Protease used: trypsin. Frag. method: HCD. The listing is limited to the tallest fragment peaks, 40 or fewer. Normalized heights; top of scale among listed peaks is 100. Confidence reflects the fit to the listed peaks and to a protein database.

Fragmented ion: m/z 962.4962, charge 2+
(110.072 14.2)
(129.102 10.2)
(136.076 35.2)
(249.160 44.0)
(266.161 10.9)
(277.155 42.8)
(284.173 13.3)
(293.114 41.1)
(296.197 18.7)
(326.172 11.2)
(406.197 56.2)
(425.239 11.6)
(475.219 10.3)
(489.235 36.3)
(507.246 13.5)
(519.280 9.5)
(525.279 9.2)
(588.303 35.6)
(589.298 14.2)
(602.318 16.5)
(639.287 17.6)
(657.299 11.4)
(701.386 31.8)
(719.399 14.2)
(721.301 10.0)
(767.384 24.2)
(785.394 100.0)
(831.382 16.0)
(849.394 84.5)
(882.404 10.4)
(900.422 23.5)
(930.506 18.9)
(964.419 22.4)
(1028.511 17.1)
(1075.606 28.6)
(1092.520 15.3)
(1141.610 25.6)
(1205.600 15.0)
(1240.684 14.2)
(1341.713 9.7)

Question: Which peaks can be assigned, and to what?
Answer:
284.173 → y2 +HK
849.394 → y7
964.419 → y8 +D
1092.520 → y9 +K
1205.600 → y10 +L
277.155 → b2 +IY
406.197 → b3 +E
519.280 → b4 +L
719.399 → b6 +TV
1075.606 → b9 +LKD
129.102 → y1-H2O
266.161 → y2-H2O
525.279 → y5-CH4SO
785.394 → y7-CH4SO
831.382 → y7-H2O
900.422 → y8-CH4SO
1028.511 → y9-CH4SO
1141.610 → y10-CH4SO
1341.713 → y12-CH4SO
602.318 → b5-H2O
701.386 → b6-H2O
249.160 → a2
930.506 → prec-CH4SO++
293.114 → int. YE
507.246 → int. YELT
110.072 → imm. H
136.076 → imm. Y

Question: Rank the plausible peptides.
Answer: IYELTVLKDPYTGM(ox)HK
How sure: 99%